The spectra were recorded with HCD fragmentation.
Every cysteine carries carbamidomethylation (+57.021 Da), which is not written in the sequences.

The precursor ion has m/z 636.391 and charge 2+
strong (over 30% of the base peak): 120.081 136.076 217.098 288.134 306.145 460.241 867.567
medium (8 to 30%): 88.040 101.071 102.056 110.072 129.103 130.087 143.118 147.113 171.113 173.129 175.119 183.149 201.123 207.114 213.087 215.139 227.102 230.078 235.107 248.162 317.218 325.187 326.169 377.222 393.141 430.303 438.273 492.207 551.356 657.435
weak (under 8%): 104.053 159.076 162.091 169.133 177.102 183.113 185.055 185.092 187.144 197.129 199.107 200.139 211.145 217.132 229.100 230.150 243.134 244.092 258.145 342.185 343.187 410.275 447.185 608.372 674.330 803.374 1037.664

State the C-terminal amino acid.
The residue is lysine (K).

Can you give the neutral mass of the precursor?
Multiplying (m/z − 1.00728) by 2 gives a neutral mass of 1270.767 Da.

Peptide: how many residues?
The peptide is 12 residues long.

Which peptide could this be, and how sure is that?
FSAVPLNLIGLK
Posterior probability: 0.99
Next best: none

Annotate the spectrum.
- y1, 147.113
- y3, 317.218
- y4, 430.303
- y6, 657.435
- y8, 867.567
- y10, 1037.664
- b2, 235.107
- b3, 306.145
- y1-H2O, 129.103
- y1-NH3, 130.087
- b2-H2O, 217.098
- b3-H2O, 288.134
- a2, 207.114
- int AV-CO, 143.118
- int SA, 159.076
- int VP-CO, 169.133
- int AV, 171.113
- int PL-CO, 183.149
- int VP, 197.129
- int PL, 211.145
- int SAV, 258.145
- int PLN, 325.187
- int PLNL, 438.273
- int PLNLI, 551.356
- immonium F, 120.081

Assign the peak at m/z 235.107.
You are looking at b2 at m/z 235.107, which corresponds to the first 2 residues (FS), charge 1+.